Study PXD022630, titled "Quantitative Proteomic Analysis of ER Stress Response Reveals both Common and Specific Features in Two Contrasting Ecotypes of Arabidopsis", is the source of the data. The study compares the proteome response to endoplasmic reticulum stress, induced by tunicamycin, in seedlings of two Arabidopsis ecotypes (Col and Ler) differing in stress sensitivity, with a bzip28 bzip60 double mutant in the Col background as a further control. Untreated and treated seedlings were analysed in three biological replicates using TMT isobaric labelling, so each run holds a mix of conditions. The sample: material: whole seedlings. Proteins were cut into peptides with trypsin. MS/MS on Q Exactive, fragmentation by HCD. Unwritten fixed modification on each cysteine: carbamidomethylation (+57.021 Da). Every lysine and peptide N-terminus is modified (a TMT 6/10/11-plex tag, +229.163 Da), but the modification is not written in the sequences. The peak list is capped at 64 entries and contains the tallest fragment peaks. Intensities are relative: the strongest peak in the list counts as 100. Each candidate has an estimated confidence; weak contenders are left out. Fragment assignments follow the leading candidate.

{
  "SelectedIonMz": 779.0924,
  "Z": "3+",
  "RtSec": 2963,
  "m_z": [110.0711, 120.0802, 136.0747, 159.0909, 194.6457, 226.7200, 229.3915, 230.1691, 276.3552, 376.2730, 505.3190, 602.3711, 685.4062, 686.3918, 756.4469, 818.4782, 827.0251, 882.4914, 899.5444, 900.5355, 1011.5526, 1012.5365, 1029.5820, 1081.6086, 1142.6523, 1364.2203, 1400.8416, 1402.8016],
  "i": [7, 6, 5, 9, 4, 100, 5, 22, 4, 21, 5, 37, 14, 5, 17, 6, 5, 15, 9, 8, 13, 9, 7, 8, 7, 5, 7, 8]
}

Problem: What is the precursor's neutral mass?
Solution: By the relation M = (m/z − 1.00728) × 3, M is 2334.255 Da.

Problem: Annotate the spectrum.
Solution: 136.0747 [Y immonium] | 159.0909 [W immonium] | 230.1691 [whole tag] | 376.2730 [y1] | 505.3190 [y2] | 602.3711 [y3] | 685.4062 [b5] | 756.4469 [b6] | 899.5444 [y6] | 900.5355 [y6 iso1] | 1011.5526 [b8-H2O] | 1029.5820 [b8] | 1142.6523 [b9]

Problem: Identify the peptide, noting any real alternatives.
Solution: IVGADAWSLMYPSIPEK
Match confidence: near certain, 99%

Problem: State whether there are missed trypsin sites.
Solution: No, none.